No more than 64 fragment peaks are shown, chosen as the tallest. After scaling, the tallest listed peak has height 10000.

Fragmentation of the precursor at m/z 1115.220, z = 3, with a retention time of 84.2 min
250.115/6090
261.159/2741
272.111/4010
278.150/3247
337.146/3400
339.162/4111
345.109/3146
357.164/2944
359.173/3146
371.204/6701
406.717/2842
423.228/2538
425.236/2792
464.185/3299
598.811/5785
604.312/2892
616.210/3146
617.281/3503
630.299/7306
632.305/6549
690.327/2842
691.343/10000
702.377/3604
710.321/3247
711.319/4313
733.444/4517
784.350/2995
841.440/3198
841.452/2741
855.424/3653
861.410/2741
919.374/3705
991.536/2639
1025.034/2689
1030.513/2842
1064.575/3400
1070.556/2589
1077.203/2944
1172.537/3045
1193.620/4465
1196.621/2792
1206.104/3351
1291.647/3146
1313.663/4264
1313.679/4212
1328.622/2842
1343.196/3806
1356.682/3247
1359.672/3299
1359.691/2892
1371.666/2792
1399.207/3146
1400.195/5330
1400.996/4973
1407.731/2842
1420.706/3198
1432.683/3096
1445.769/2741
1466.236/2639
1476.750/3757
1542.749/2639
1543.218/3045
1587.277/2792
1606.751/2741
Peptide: DRLMNPLIDQYLYYLNRTQNQSGSAQNK
Posterior probability: 0.90
PTMs: none
Matched intensity: 23%
Backbone bonds with an ion: 9 of 27
Measured neutral mass: 3342.638 Da
Ion assignments:
m/z 691.343: y7
m/z 630.299: b5
m/z 371.204: y3-H2O
m/z 598.811: b10++
m/z 1206.104: b19++
m/z 1359.672: b11
m/z 710.321: b6-NH3
m/z 1399.207: b23++
m/z 1432.683: y13
m/z 604.312: y6
m/z 1196.621: b10
m/z 261.159: y2

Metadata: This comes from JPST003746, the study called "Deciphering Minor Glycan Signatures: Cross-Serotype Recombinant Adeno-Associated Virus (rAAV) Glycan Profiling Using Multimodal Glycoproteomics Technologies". Recorded for this sample: organism: adeno-associated virus (recombinant vector); material: purified recombinant AAV vector preparation. The protease used was Asp-N. Analysis was carried out on timsTOF fleX MALDI-2.